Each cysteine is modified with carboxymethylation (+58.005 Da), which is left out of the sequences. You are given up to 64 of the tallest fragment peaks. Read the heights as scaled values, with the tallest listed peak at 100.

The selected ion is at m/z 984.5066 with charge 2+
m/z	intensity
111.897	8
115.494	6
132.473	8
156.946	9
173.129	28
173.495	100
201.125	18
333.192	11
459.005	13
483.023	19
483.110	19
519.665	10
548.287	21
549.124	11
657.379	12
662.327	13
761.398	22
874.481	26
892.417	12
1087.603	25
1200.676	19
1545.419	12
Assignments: 173.129 a2 | 201.125 b2 | 333.192 y2 | 548.287 y4 | 662.327 y5 | 761.398 y6 | 874.481 y7 | 1087.603 y9 | 1200.676 y10
Interpretation: SLETSSYLNVLVNSQWK
Estimated confidence: confident, 99%
Theoretical neutral mass: 1967.0000 Da
Cleavages seen: 8 of 16
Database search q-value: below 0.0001
Source protein: Actin filament-associated protein 1-like 2 (AFAP1L2, Q8N4X5)
Species: Homo sapiens
Residues the ladder does not order: S1-L2, E3-Y7, N9-V10, S14-Q15, W16-K17

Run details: Organism: Homo sapiens. The sample: material: immortalized podocytes, streptavidin pulldown; treatment: BioID bait Cdc42; genotype: wild type. Proteins were digested with trypsin. Mass spectrometer: Orbitrap Fusion.